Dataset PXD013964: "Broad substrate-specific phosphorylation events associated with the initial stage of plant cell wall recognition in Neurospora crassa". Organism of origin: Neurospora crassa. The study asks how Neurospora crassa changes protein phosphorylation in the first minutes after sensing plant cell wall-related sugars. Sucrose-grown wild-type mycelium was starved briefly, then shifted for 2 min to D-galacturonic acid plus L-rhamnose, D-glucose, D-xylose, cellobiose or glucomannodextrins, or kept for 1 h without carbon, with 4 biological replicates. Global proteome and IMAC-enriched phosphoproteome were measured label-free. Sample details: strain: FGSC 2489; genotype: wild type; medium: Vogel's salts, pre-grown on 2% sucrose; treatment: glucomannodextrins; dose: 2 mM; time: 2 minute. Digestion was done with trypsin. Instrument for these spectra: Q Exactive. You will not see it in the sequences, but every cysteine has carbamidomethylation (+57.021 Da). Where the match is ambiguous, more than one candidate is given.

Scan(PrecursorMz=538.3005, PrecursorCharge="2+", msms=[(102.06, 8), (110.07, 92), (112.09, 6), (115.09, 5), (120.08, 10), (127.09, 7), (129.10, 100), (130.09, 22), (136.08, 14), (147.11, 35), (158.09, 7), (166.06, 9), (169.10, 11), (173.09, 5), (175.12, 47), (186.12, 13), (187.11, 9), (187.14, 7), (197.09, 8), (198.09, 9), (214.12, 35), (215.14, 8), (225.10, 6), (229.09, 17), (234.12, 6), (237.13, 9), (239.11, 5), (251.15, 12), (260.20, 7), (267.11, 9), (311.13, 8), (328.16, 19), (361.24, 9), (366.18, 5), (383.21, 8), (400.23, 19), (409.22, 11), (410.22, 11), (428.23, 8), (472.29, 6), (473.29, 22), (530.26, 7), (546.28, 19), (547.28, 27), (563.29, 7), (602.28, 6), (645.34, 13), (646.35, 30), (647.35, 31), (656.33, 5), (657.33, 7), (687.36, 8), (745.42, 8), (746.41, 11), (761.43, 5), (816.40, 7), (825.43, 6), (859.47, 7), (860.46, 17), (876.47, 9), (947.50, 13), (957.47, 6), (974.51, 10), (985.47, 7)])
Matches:
  KADGTEITLK | 90%
Monoisotopic mass: 1074.5921 Da
Mass error: -5.2 ppm
Backbone bonds with an ion: 7 of 9
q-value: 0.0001
From protein: Glycogen debranching enzyme (NCU00743, Q7SED5)
Position in protein: 1329-1338
Protein's organism: Neurospora crassa
Measured neutral mass: 1074.586 Da
Order taken from the database: G4-E6
Identified fragments:
- 102.06: E immonium
- 129.10: y1-H2O
- 130.09: y1-NH3
- 147.11: y1
- 260.20: y2
- 361.24: y3
- 602.28: b6
- 761.43: y7
- 816.40: b8
- 876.47: y8
- 947.50: y9